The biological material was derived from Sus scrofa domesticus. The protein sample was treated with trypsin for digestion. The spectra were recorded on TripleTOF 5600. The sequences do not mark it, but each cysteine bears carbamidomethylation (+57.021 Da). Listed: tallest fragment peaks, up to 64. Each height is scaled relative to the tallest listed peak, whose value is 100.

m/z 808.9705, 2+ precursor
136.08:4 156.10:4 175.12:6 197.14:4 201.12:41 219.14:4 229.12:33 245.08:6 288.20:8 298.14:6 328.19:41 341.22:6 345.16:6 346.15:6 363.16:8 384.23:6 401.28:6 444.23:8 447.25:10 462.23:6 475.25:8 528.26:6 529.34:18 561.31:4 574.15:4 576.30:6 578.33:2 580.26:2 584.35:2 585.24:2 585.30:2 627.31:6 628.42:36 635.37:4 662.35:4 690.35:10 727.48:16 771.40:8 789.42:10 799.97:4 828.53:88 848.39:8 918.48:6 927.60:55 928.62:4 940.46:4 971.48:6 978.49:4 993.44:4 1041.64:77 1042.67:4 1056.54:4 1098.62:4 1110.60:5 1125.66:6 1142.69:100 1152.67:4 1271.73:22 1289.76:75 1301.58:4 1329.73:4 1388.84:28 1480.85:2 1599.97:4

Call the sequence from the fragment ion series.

Since the precursor at m/z 808.9705 has charge 2+, its neutral mass is 1615.926 Da.

y ladder from the C-terminus, baseline water + proton = 19.018:
y1 175.12: +156.10 = R
y2 288.20: +113.08 = L/I
y4 529.34: +241.14 = a gap (could be L/I + Q, in either order)
y5 628.42: +99.08 = V
y6 727.48: +99.06 = V
y7 828.53: +101.05 = T
y8 927.60: +99.07 = V
y9 1041.64: +114.04 = N
y10 1142.69: +101.05 = T
y11 1289.76: +147.07 = F
y12 1388.84: +99.08 = V
Intact peptide (MH+) less the final y ion: 228.09 = a gap (could be D + L/I, or E + V, or M + P, or N + N, in either order)

We read the b series from the N-terminus, starting from a proton (1.007):
b2 229.12: +228.11 = a gap (could be D + L/I, or E + V, or M + P, in either order)
b3 328.19: +99.07 = V
b4 475.25: +147.06 = F
b5 576.30: +101.05 = T
b6 690.35: +114.05 = N
b7 789.42: +99.07 = V
b? 1329.73: +540.31 = a gap, left open
(MH+ - H2O) less the final b ion: 269.19 = a gap (could be L/I + R, in either order)

From these steps alone: {228.11}VFTNVTVV{241.14}LR. Leu and Ile weigh the same, so both are written L.

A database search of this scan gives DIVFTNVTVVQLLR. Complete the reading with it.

DI weighs 228.111, for the gap of 228.11.
QL weighs 241.143, for the gap of 241.14.
Peptide mass: 1615.930 Da (calculated).

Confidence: confident, 99%
Ions assigned:
y(1): 175.12
a(2): 201.12
b(2): 229.12
y(2): 288.20
b(3): 328.19
int. VQL: 341.22
int. VFTN: 462.23
b(4): 475.25
y(4): 529.34
b(5): 576.30
y(5): 628.42
b(6): 690.35
y(6): 727.48
b(7)-18: 771.40
b(7): 789.42
p-18^2: 799.97
y(7): 828.53
y(8): 927.60
y(9): 1041.64
y(10)-17: 1125.66
y(10): 1142.69
y(11)-18: 1271.73
y(11): 1289.76
b(12): 1329.73
y(12): 1388.84